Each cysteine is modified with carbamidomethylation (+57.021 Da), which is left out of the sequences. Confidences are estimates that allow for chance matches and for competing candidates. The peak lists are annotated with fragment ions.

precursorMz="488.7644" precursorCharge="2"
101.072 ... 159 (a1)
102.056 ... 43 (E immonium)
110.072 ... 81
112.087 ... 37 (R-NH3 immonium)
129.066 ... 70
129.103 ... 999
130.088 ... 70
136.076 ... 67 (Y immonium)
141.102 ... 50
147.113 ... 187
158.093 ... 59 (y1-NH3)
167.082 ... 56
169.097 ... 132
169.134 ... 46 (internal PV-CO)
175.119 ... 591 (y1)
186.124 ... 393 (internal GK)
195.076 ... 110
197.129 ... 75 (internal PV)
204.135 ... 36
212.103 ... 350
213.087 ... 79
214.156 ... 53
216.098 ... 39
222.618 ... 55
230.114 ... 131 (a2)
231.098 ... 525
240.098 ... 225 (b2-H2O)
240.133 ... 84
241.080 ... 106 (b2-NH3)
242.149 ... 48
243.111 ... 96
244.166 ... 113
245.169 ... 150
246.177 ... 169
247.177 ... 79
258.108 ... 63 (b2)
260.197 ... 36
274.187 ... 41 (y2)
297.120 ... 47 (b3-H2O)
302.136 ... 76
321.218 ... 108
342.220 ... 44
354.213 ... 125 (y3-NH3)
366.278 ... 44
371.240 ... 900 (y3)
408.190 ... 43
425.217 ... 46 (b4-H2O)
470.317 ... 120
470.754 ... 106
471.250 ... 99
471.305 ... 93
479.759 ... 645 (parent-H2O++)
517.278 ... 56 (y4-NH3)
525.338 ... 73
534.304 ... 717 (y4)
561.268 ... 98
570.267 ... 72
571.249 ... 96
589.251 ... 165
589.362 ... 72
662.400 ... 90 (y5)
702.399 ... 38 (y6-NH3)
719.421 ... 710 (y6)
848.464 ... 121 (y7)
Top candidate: QEGKYPVR
Conf.: firm, 99%
Modifications: none
Formula: C43H69N13O13
Monoisotopic mass: 975.5138 Da
Precursor mass error: +0.5 ppm
Share of listed intensity explained: 53%
Precursor neutral mass: 975.514 Da
Stretches of unproven order: none

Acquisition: The sample derives from Homo sapiens. Sample details: material: liver tissue; method: LC-MS/MS, Q Exactive HF. Protease used: trypsin. Frag. method: HCD.